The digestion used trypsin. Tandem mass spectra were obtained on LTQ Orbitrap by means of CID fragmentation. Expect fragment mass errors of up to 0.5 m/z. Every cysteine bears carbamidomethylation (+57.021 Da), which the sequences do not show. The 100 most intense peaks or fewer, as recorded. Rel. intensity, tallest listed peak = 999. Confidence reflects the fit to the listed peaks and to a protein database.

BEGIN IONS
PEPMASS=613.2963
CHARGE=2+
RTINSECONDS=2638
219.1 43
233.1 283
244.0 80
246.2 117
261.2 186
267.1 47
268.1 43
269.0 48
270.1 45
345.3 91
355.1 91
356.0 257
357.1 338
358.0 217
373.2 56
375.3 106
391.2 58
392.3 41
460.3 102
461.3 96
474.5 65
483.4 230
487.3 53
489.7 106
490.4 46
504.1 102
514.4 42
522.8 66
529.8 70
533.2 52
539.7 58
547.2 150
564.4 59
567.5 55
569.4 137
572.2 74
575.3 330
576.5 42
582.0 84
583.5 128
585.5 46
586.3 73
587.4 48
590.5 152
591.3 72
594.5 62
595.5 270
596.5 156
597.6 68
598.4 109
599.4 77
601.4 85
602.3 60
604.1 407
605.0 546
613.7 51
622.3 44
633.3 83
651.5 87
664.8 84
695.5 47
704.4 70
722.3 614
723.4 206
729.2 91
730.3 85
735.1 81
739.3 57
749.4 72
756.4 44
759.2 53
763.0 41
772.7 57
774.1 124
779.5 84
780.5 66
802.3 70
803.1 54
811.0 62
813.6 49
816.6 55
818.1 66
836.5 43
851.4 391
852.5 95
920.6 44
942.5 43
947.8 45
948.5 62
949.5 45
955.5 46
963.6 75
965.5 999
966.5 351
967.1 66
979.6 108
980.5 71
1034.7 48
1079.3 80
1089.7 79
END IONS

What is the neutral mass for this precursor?
1224.578 Da. Working: subtract the proton mass 1.00728 from the m/z, then multiply by 2.

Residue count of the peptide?
Residues: 10.

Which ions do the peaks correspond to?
[(246.2, "y(2) +AR"), (345.3, "y(3) +V"), (460.3, "y(4) +D"), (575.3, "y(5) +D"), (722.3, "y(6) +F"), (851.4, "y(7) +E"), (965.5, "y(8) +N"), (483.4, "y(8)++"), (261.2, "b(2) +FL"), (375.3, "b(3) +N"), (504.1, "b(4) +E"), (651.5, "b(5) +F"), (704.4, "y(6)-H2O"), (487.3, "b(4)-NH3"), (633.3, "b(5)-H2O"), (749.4, "b(6)-NH3"), (233.1, "a(2)"), (604.1, "prec-H2O++"), (576.5, "y(5) isotope"), (723.4, "y(6) isotope"), (852.5, "y(7) isotope"), (966.5, "y(8) isotope")]

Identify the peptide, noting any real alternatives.
FLNEFDDVAR - high, 99%